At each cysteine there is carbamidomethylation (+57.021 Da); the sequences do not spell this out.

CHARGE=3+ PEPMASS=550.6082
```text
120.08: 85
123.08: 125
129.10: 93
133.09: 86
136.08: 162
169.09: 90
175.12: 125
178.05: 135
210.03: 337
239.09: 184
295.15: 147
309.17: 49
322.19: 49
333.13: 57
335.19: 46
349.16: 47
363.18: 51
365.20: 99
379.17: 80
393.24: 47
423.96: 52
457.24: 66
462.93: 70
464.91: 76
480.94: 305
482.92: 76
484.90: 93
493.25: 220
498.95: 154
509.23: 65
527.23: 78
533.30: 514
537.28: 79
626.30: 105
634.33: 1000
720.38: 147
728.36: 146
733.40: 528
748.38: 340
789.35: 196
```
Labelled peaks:
ion	m/z
y5	634.33
y6	748.38
b7	789.35
immonium Y	136.08
y1	175.12
b6	626.30
immonium F	120.08
y4	537.28
b5	527.23
b3	333.13
Peptide call: M[Oxidation]NAPPVYLNPFTNR
Certainty: confident
Modifications: oxidation on M1; Elemental formula: C74H112N20O21S; Theoretical neutral mass: 1648.8032 Da; Explained intensity: 35%; Bond coverage: 8 of 13; Organism: Chlamydomonas reinhardtii; Residues whose order the peaks leave open: M1-A3, F11-N13

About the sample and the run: Species of origin: Chlamydomonas reinhardtii. Sample details: material: isolated lipid droplets; treatment: nitrogen starvation; genotype: abhd1-1 knockout. Proteolysis: trypsin. Data acquired on Q Exactive HF.